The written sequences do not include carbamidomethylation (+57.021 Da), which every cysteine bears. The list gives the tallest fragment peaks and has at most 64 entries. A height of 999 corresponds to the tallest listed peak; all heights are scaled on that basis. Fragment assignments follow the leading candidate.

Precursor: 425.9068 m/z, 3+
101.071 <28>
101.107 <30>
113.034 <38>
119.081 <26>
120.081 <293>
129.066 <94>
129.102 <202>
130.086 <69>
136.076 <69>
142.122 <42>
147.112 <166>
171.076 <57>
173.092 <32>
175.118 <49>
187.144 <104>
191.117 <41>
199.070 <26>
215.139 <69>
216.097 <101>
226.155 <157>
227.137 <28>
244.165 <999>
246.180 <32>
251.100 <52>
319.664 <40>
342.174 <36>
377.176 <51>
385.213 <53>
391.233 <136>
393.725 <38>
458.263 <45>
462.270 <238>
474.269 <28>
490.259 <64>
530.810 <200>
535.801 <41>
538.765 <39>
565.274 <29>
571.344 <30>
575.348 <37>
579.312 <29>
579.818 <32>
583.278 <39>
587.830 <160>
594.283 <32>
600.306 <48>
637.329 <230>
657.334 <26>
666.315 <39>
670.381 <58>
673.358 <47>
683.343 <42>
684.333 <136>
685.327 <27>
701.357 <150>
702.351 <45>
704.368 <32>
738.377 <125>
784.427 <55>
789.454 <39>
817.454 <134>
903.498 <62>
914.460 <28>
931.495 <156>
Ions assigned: y2 (244.165), imm. F (120.081), y4 (462.270), y1-H2O (129.102), y9++ (530.810), y1 (147.112), y10++ (587.830), y2-H2O (226.155), b6 (701.357), y3 (391.233), b6-NH3 (684.333), internal-TI-CO (187.144), b2 (216.097), y1-NH3 (130.086), internal-TI (215.139), b5 (600.306), a6 (673.358), b6-H2O (683.343), b5-NH3 (583.278), y5 (575.348), b6-H2O++ (342.174), y10-NH3++ 13C (579.818), imm. K (101.107), y10-NH3++ (579.312), y8++ (474.269), y2-NH3 (227.137), b2-NH3 (199.070)
Best match: TNLRDTIAFPK
Match probability: 99%
Mods: none; Chemical formula: C57H94N16O17; Intensity explained: 63%; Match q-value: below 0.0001; Protein's organism: Bacillus atrophaeus; Measured neutral mass: 1274.699 Da

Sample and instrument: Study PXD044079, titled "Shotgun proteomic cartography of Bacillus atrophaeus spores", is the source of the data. Sample origin: Bacillus atrophaeus ATCC 9372. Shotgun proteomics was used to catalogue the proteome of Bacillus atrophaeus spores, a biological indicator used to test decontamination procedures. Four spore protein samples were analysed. The sample: strain: ATCC 9372; material: spores; extract: SDS-PAGE single band, trypsin digest. Digested with trypsin. The mass spectrometer was Q Exactive HF.